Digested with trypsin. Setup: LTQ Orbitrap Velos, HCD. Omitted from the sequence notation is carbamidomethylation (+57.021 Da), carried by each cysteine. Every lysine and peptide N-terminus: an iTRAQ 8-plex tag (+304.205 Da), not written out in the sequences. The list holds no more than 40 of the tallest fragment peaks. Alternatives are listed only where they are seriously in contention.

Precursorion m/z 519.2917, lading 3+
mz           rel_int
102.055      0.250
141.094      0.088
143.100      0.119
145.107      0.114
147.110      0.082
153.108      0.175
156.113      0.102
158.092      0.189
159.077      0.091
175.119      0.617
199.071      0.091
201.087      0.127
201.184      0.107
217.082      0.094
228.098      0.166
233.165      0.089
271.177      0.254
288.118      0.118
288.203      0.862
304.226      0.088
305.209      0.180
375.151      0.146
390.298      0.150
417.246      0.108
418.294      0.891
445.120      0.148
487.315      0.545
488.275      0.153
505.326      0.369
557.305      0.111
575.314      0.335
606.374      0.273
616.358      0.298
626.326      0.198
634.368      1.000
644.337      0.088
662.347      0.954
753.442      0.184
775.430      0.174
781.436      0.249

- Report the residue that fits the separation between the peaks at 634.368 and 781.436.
  A difference of 147.068 is observed; it matches phenylalanine (F), residue mass 147.068.

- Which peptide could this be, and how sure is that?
  LSEFLSSAEIR
Probability: 99%
Next best: none close

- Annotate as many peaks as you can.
  634.37 (b3), 662.35 (y6), 418.29 (b1), 288.20 (y2), 175.12 (y1), 487.32 (b2-H2O), 505.33 (b2), 575.31 (y5), 616.36 (b3-H2O), 606.37 (a3), 271.18 (y2-NH3), 102.06 (Imm-E), 781.44 (b4), 158.09 (y1-NH3), 753.44 (a4), 305.21 (intact tag), 775.43 (y7), 390.30 (a1), 375.15 (internal-SSAE), 201.09 (internal-AE), 288.12 (internal-SAE), 557.31 (y5-H2O), 417.25 (y3), 217.08 (internal-SE), 159.08 (internal-SA), 199.07 (internal-SE-H2O), 644.34 (y6-H2O)

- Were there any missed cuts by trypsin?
  Missed cleavages: none.